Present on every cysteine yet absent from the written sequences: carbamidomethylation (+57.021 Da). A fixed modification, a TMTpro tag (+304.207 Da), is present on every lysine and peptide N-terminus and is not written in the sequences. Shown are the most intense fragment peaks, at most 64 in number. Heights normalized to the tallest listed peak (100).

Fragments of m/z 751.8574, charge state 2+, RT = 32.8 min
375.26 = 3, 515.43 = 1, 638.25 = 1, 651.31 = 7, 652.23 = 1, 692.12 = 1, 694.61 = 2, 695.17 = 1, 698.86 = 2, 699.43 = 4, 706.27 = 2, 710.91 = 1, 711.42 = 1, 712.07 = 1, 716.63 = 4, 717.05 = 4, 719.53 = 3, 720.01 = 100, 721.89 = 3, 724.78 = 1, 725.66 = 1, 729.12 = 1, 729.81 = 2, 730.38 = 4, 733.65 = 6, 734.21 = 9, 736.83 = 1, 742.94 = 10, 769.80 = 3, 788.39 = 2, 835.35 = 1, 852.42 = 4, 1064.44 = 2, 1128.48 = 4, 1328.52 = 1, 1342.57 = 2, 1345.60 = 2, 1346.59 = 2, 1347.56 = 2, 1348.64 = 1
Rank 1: SSGDQSM(ox)DSLR
Posterior probability: 90%
Competing matches: nothing close
Chemical formula: C52[13C]7H100N16[15N]2O25S
Precursor mass error: -0.1 ppm
Matched intensity: 14%
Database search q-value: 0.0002
Species: Streptomyces formicae
Ions assigned: y3 375.26, b4 651.31, b4 iso1 652.23, p-H2O^2 742.94, y7 852.42, b8 1128.48

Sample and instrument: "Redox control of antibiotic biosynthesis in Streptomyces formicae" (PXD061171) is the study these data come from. Taxonomy: Streptomyces formicae. The sample: material: whole-cell biomass; medium: SFM agar; time: 5 days growth. Peptides were generated by digestion with trypsin. Acquired on Orbitrap Eclipse with CID. The fragment scans are low resolution (about ±0.5 m/z).